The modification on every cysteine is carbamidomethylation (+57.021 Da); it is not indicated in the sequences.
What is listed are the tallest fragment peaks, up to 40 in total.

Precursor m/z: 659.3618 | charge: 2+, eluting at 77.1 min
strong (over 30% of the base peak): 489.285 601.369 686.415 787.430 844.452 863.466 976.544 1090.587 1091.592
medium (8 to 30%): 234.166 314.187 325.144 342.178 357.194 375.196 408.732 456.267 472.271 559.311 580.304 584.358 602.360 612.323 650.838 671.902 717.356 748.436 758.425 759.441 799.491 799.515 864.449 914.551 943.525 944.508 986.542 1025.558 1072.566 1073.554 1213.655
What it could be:
1. NLNLDFILAER, 99%
Elemental formula: C59H96N16O18 | Mass error: +0.1 ppm | Explained intensity: 41% | Backbone bonds with an ion: 6 of 10 | Observed mass: 1316.709 Da | Peptide ends: one end was not made by the enzyme
Identified fragments:
y3: 375.20
y5: 601.37
y6: 748.44
y7: 863.47
y8: 976.54
y9: 1090.59
b3: 342.18
b6: 717.36
b8: 943.53
y3-18: 357.19
y9-18: 1072.57
y9-17: 1073.55
a3: 314.19

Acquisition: Sample origin: Flavobacterium johnsoniae. Experimental condition: medium: CYE medium. Proteins were digested with trypsin. The instrument in this experiment was timsTOF Pro.